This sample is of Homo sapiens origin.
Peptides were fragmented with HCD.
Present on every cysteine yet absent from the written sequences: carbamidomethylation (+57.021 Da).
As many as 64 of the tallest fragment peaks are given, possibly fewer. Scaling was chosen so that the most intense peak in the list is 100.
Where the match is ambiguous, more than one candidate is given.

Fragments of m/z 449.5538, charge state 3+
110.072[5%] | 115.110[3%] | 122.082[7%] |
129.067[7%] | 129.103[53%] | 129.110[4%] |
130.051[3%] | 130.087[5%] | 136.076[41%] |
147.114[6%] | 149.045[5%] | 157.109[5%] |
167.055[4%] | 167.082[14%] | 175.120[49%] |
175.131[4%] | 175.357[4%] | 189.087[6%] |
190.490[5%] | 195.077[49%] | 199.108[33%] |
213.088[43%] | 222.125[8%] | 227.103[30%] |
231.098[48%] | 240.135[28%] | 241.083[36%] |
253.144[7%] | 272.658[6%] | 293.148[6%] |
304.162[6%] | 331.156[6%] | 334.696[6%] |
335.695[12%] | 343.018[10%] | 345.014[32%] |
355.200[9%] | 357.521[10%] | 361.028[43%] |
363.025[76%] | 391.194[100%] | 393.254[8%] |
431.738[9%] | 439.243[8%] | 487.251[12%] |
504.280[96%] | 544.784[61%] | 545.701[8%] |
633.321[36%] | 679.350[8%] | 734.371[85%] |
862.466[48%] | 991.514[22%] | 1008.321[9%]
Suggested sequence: EEPEKTELSER - 99%
Mods: none
Elemental formula: C55H91N15O24
Theoretical neutral mass: 1345.6361 Da
Matched intensity: 55%
Cleavages seen: 9 of 10
Protein match: Peptidylprolyl isomerase domain and WD repeat-containing protein 1 (PPWD1, Q96BP3)
Residues the ladder does not order: none
Peak labels:
  391.194 y3+
  504.280 y4+
  734.371 y6+
  544.784 y9++
  175.120 y1+
  862.466 y7+
  231.098 a2+
  241.083 b2-H2O+
  633.321 y5+
  199.108 internal EP-CO
  227.103 internal EP
  991.514 y8+
  487.251 y4-NH3+
  431.738 y7++
  355.200 internal PEK
  304.162 y2+
  157.109 y1-H2O+